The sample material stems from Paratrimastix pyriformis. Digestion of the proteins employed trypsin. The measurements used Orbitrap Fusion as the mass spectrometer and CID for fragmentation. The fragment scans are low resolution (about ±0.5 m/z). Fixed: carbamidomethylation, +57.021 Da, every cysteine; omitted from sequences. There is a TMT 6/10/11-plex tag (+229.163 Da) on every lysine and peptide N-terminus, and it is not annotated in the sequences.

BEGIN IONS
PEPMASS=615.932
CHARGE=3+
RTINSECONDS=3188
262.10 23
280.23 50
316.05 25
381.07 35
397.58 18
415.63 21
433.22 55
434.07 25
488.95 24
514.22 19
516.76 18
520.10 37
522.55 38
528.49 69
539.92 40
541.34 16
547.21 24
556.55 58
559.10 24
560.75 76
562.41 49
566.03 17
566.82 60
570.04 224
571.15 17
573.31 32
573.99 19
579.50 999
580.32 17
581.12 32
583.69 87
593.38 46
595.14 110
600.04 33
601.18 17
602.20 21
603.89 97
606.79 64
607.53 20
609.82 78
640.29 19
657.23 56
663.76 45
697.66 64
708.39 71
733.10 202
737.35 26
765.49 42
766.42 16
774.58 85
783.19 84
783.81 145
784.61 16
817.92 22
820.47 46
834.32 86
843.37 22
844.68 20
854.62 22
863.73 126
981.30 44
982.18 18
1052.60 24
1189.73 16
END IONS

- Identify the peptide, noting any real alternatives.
  TFDDGTDAHHFGHC
Estimated probability: 0.99

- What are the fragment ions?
    316.05 y2
  433.22 y7²⁺
  520.10 y4
  570.04 y10²⁺
  593.38 b3
  595.14 b9²⁺
  657.23 y5
  663.76 b10²⁺
  708.39 b4
  765.49 b5
  766.42 b5 13C
  834.32 b13²⁺
  1052.60 b8

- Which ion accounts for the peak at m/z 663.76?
  What appears at m/z 663.76 is b10²⁺, namely the first 10 residues (TFDDGTDAHH), charge 2+.

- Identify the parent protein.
  60S ribosomal protein RL27 (PAPYR_1098, A0ABQ8UVH3), residues 27 to 40.

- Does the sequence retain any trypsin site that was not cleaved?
  Zero.